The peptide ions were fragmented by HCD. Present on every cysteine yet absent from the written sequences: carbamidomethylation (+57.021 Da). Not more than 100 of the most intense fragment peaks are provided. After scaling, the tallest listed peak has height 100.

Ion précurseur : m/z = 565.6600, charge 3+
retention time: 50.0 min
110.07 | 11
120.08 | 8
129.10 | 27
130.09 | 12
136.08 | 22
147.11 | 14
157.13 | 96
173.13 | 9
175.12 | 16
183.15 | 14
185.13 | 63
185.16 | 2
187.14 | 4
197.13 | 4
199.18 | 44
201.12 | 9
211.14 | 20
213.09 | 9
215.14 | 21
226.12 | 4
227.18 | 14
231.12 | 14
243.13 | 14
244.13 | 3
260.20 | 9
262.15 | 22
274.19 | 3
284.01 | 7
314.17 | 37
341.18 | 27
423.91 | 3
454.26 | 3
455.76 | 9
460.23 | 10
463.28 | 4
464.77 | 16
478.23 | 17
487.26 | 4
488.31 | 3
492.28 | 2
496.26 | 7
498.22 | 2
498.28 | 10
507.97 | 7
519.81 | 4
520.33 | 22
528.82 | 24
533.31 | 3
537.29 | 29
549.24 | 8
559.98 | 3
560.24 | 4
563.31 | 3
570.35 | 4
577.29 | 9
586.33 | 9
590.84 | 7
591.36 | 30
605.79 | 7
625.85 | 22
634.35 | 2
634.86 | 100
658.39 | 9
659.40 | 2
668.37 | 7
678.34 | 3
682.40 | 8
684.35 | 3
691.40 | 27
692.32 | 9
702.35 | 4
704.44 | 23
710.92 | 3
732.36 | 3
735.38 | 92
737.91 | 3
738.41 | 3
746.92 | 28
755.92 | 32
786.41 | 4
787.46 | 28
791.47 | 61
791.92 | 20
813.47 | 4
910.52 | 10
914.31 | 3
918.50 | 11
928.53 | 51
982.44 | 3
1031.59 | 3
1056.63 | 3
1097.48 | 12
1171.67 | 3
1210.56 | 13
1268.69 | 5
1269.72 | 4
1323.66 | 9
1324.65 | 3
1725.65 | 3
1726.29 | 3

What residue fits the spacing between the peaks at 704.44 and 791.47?
The residue matching the gap of 87.03 is serine (S), residue mass 87.03.

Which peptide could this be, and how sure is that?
{"ALELPDKHSLAFVVR": "high, 90%"}

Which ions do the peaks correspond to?
H immonium (110.07) | F immonium (120.08) | a2 (157.13) | internal SL-CO (173.13) | y1 (175.12) | internal LP-CO (183.15) | b2 (185.13) | internal SL (201.12) | internal LP (211.14) | internal PD (213.09) | internal LE-CO (215.14) | internal LE (243.13) | internal DK (244.13) | y2 (274.19) | b3 (314.17) | internal PDK (341.18) | internal LPDK (454.26) | y8-H2O²⁺ (455.76) | y8²⁺ (464.77) | b9-H2O²⁺ (487.26) | b9²⁺ (496.26) | y9-H2O²⁺ (519.81) | y4 (520.33) | y9²⁺ (528.82) | p-NH3³⁺ (559.98) | y10²⁺ (586.33) | y5 (591.36) | y11-H2O²⁺ (625.85) | y11²⁺ (634.86) | y12-H2O²⁺ (682.40) | y12²⁺ (691.40) | y6 (704.44) | y13-H2O²⁺ (746.92) | y13²⁺ (755.92) | y7 (791.47) | y8-H2O (910.52) | y8 (928.53) | y9 (1056.63)

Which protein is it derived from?
Ribosomal protein uL30-like (RPL7L1, Q6DKI1), residues 87 to 101.

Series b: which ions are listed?
b2, b3 and b9.

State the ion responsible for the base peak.
m/z 634.86 is identified as y11²⁺, representing the last 11 residues (PDKHSLAFVVR), charge 2+.